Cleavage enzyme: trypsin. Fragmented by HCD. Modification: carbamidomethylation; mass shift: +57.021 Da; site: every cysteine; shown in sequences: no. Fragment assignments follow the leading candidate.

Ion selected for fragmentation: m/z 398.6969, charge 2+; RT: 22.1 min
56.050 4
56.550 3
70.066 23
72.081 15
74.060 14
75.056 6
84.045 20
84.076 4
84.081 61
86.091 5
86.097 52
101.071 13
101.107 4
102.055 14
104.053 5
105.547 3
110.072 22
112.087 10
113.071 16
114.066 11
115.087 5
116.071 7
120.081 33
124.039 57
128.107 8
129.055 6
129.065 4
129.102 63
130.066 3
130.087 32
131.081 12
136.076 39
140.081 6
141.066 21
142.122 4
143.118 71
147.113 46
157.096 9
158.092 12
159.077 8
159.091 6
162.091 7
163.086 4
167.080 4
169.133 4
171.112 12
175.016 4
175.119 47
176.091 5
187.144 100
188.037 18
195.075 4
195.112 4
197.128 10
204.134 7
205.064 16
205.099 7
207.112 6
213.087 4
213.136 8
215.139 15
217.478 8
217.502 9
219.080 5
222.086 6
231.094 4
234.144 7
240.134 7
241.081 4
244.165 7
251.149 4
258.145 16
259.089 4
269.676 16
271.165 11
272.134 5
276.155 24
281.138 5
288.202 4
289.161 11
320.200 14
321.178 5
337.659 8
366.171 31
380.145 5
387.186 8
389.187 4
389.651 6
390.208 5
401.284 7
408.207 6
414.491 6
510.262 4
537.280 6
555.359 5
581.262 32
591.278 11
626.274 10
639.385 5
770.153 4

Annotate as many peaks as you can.
y1 at 147.113, y2 at 234.144, y3 at 321.178, y4 at 408.207, y6 at 626.274, b2 at 171.112, b3 at 258.145, b4 at 389.187, y1-H2O at 129.102, y1-NH3 at 130.087, b3-H2O at 240.134, a2 at 143.118, immonium K-NH3 at 84.081, immonium L/I at 86.097, immonium K at 101.107, immonium M at 104.053

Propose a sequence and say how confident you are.
GISMSSSK - very strong, 99%

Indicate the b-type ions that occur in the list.
b2, b3 and b4.

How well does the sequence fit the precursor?
The calculated m/z comes out at 398.6971, for an error of -0.5 ppm.